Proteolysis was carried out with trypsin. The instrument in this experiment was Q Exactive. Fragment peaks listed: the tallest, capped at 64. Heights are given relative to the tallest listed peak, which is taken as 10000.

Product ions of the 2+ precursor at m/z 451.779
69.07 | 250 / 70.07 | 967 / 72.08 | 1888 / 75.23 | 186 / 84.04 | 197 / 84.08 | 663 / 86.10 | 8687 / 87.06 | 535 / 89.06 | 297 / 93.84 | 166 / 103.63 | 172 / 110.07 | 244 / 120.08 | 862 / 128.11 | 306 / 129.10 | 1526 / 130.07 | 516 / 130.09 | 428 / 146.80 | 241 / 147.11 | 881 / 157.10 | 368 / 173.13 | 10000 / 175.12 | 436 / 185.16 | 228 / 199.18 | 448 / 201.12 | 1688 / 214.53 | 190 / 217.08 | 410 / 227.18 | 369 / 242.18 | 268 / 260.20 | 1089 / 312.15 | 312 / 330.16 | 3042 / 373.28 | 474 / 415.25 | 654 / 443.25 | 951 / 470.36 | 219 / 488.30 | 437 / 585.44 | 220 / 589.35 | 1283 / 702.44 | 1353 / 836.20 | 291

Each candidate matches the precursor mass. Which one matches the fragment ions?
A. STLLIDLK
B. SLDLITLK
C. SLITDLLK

Chosen: C (SLITDLLK). The b and y ions that match come to 4 for A, 4 for B and 8 for C.

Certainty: high
Marked peaks: 84.08 immonium K-NH3, 86.10 immonium L/I, 129.10 y1-H2O, 130.09 y1-NH3, 147.11 y1, 173.13 a2, 199.18 int LI-CO, 201.12 b2, 217.08 int TD, 227.18 int LI, 242.18 y2-H2O, 260.20 y2, 312.15 int ITD-H2O, 330.16 int ITD, 373.28 y3, 415.25 b4, 443.25 int LITD, 488.30 y4, 589.35 y5, 702.44 y6